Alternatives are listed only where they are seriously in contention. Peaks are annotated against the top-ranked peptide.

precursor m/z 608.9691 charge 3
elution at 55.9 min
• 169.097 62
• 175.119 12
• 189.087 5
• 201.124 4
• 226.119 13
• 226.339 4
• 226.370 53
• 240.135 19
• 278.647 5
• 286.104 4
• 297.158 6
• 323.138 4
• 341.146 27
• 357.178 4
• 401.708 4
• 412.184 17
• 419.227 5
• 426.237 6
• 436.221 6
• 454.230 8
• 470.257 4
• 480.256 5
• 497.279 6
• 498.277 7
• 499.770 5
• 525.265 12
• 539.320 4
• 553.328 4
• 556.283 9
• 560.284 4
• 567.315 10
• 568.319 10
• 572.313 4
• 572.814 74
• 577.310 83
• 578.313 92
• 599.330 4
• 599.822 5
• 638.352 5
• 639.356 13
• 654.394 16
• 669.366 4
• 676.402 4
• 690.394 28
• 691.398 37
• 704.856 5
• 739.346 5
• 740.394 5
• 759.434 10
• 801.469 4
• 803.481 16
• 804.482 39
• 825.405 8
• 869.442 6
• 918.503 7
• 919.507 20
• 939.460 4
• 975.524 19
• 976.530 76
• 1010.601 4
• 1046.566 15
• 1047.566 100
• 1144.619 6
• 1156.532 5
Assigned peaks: [(419.227, "y5"), (556.283, "y6 +H"), (278.647, "y6 2+"), (669.366, "y7 +I"), (740.394, "y8 +A"), (869.442, "y9 +E"), (704.856, "y14 2+"), (825.405, "b8"), (1156.532, "b11 +MEA"), (286.104, "b3-H2O"), (189.087, "a2")]
Putative peptide: DTSLHSALMEAIHSAGGK, 0.90
Elemental formula: C76H125N23O27S
Mass error: +1.0 ppm
Intensity explained: 6%
Cleavages seen: 7 of 17
Neutral mass: 1823.885 Da
Residues whose order the peaks leave open: D1-L4, H5-L8, S14-K18
Probably mixed in: APAGDLLPSAFR [z=2] - b2 169.097, y1 175.119, b3 240.135, b4 297.158, b5 412.184, y4 480.256, b6 525.265, y5 577.310, b7 638.352, y6 690.394, y7 803.481, y8 918.503, y9 975.524, y10 1046.566

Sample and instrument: The analysed material came from Homo sapiens. Proteolysis: trypsin. Spectra were recorded on Orbitrap Exploris 480 using HCD fragmentation.